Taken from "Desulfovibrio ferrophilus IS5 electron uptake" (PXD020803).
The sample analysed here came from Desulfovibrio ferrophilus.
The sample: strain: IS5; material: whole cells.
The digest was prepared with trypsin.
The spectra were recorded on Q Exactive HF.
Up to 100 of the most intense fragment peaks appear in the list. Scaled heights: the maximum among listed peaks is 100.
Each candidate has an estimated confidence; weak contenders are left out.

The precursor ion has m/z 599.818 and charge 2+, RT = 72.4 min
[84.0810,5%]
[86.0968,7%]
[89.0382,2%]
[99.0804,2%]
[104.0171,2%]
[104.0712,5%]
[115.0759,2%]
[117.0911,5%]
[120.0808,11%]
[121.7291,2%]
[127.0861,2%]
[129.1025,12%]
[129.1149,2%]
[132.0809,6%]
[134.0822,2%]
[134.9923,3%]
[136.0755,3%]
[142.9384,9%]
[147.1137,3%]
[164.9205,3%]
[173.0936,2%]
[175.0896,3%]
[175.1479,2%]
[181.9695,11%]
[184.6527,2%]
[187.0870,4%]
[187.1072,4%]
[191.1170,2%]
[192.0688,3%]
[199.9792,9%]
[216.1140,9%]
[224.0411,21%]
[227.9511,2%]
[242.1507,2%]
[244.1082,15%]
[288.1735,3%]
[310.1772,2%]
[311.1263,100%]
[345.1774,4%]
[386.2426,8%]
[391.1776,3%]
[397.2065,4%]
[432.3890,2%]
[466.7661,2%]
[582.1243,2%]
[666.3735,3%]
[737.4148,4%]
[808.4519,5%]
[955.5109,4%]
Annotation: 147.1137 -> y1 +K; 310.1772 -> y2 +Y; 397.2065 -> y3 +S; 666.3735 -> y6 +GIV; 737.4148 -> y7 +A; 808.4519 -> y8 +A; 955.5109 -> y9 +F; 244.1082 -> b2 +GW; 391.1776 -> b3 +F; 129.1025 -> y1-H2O; 216.1140 -> a2; 242.1507 -> int AGI; 84.0810 -> imm K-NH3; 86.0968 -> imm L/I; 120.0808 -> imm F; 136.0755 -> imm Y
Peptide call: GWFAAGIVSYK, probability 99%
Mods: none
Calculated mass: 1197.6182 Da
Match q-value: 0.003
Protein match: Porin (DFE_1517, A0A2Z6AYH9)
Location: 270-280
Taxon: Desulfovibrio ferrophilus
Stretches of unproven order: G1-W2, G6-V8